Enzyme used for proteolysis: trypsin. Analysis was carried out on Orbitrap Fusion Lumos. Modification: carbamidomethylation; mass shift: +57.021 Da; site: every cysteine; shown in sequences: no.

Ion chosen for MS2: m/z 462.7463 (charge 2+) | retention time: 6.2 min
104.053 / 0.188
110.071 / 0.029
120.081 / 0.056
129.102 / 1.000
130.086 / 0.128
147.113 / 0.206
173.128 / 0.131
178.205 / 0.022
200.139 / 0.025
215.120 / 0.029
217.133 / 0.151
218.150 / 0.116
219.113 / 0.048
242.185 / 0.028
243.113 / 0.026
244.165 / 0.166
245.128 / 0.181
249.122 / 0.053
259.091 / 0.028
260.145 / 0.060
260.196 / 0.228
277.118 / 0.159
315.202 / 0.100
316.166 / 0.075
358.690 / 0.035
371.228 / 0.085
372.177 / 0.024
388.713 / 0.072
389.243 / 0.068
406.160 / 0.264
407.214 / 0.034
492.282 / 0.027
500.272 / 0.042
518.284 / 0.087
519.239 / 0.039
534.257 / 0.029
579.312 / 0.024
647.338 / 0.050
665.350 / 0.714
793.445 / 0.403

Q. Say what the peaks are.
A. 147.113 (y1 +K), 260.196 (y2 +L), 389.243 (y3 +E), 518.284 (y4 +E), 665.350 (y5 +F), 793.445 (y6 +K), 260.145 (b2 +MK), 407.214 (b3 +F), 129.102 (y1-H2O), 130.086 (y1-NH3), 242.185 (y2-H2O), 371.228 (y3-H2O), 500.272 (y4-H2O), 647.338 (y5-H2O), 388.713 (y6-NH3(2+)), 243.113 (b2-NH3), 249.122 (int. FE-CO), 259.091 (int. EE), 277.118 (int. FE), 372.177 (int. EEL), 406.160 (int. FEE), 534.257 (int. KFEE), 104.053 (imm(M)), 120.081 (imm(F))

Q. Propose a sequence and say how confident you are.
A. MKFEELK (prob. 99%)